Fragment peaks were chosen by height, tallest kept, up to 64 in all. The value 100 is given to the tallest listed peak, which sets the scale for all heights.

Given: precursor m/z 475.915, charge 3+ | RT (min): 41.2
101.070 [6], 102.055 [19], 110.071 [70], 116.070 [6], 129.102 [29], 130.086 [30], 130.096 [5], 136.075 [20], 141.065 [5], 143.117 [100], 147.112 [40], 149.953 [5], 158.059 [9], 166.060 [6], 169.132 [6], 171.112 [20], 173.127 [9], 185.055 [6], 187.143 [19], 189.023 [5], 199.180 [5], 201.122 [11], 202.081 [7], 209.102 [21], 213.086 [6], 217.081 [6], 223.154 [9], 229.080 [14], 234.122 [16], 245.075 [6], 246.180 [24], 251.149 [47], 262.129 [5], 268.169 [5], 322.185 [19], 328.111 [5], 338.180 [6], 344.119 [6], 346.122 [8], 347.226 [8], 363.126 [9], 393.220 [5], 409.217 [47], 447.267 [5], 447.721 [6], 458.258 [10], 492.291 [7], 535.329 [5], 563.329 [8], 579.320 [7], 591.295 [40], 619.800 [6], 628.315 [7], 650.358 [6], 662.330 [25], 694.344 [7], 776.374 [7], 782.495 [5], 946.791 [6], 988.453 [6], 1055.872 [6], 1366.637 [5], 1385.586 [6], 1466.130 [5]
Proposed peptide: GILHAASNADETVK (99%)
Modifications: none | Elemental formula: C60H100N18O22 | Calculated monoisotopic mass: 1424.7260 Da | Share of listed intensity explained: 75% | Bonds covered: 9 of 13
Ions assigned:
m/z 102.055: E immonium
m/z 110.071: H immonium
m/z 129.102: y1-H2O
m/z 130.086: y1-NH3
m/z 143.117: a2
m/z 147.112: y1
m/z 171.112: b2
m/z 173.127: int(TV-CO)
m/z 201.122: int(TV)
m/z 202.081: int(SN)
m/z 209.102: int(HA)
m/z 217.081: int(DE-CO)
m/z 223.154: int(LH-CO)
m/z 245.075: int(DE)
m/z 246.180: y2
m/z 251.149: int(LH)
m/z 322.185: int(LHA)
m/z 328.111: int(DET-H2O)
m/z 346.122: int(DET)
m/z 347.226: y3
m/z 393.220: int(LHAA)
m/z 409.217: b9-H2O++
m/z 458.258: y4-H2O
m/z 492.291: b5
m/z 535.329: a6
m/z 563.329: b6
m/z 591.295: y5
m/z 619.800: y12-NH3++
m/z 628.315: y12++
m/z 650.358: b7
m/z 662.330: y6
m/z 776.374: y7
m/z 988.453: y10-NH3

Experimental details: The sample was prepared from Brugia malayi. Recorded for this sample: material: whole worms; time: adult female; treatment: PNGase F deglycosylation in 18O water; extract: total tryptic peptides (no enrichment). Enzyme used for proteolysis: trypsin. Instrument: Q Exactive; fragmentation: HCD.